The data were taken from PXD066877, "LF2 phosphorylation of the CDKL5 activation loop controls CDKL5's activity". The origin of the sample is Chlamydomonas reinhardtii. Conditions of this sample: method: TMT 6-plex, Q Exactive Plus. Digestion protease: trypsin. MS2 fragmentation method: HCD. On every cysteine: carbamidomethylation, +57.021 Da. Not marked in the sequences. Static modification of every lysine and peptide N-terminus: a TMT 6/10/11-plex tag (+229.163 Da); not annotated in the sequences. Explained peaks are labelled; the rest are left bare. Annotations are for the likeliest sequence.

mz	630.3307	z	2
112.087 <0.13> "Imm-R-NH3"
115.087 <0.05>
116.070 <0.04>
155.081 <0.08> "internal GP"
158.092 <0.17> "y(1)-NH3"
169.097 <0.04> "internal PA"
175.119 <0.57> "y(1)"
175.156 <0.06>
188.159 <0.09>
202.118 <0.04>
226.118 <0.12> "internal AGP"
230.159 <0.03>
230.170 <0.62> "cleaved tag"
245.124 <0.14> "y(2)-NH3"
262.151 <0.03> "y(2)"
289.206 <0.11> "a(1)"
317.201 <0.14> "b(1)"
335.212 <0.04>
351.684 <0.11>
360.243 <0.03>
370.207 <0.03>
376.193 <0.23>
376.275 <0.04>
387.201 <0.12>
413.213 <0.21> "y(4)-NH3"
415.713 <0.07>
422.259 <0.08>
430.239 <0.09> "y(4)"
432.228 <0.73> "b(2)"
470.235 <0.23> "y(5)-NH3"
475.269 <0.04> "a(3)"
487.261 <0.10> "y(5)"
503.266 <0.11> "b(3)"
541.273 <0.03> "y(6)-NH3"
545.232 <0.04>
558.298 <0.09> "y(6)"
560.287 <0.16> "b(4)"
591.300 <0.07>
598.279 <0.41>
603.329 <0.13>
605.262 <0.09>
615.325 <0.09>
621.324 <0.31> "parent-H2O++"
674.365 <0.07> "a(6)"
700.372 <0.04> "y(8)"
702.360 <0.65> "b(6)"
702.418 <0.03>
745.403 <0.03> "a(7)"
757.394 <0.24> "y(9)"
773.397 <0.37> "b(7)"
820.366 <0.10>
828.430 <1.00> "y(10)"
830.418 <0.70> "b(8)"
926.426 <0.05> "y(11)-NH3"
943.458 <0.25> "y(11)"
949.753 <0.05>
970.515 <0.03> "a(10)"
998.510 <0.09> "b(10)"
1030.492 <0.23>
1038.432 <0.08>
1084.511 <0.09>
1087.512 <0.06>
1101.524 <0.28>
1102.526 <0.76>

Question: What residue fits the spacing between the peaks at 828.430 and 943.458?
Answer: A gap of 115.028 fits aspartate (D), residue mass 115.027.

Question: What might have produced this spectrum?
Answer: SDAGAAAGPASR (prob. 0.99)

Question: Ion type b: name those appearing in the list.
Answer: b1, b2, b3, b4, b6, b7, b8 and b10.